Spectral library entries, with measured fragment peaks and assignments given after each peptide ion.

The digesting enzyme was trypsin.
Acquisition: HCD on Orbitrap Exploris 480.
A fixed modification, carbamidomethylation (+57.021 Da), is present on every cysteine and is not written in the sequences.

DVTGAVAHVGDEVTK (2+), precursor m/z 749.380
129.102 (55) <y1-H2O>
130.086 (16) <y1-NH3>
136.076 (33)
147.113 (49) <y1>
157.134 (11)
171.149 (10)
175.119 (12)
185.128 (19)
186.088 (17)
187.108 (56) <a2>
200.139 (21)
215.102 (31) <b2>
218.150 (21)
228.134 (24) <int(GAV)>
230.114 (18) <int(TGA)>
233.165 (10)
248.160 (52) <y2>
257.125 (19)
261.158 (22)
262.084 (13)
299.172 (17) <int(GAVA)>
300.192 (21)
318.182 (15)
333.177 (42)
351.203 (28)
355.161 (15) <b4-H2O>
370.210 (10)
373.173 (10) <b4>
389.256 (11)
391.131 (11)
399.259 (22)
444.208 (42) <b5>
450.271 (16)
476.271 (14) <y4>
489.267 (36)
504.250 (10)
532.276 (26)
543.284 (13) <b6>
575.320 (13)
591.812 (14) <y12++>
603.316 (18)
636.351 (16)
642.334 (52) <y13++>
648.322 (27) <y6>
686.381 (14)
731.402 (13)
732.363 (17)
740.380 (26) <precursor-H2O++>
747.390 (28) <y7>
751.375 (19) <b8>
757.353 (17)
765.861 (100)
822.407 (16)
822.897 (12)
850.445 (13) <b9>
884.450 (41) <y8>
955.486 (70) <y9>
1054.553 (31) <y10>
1069.555 (12)
1151.523 (14) <b12>
1182.604 (21) <y12>
1250.608 (15) <b13>
1283.659 (22) <y13>
1530.719 (20)
Posterior probability: 99%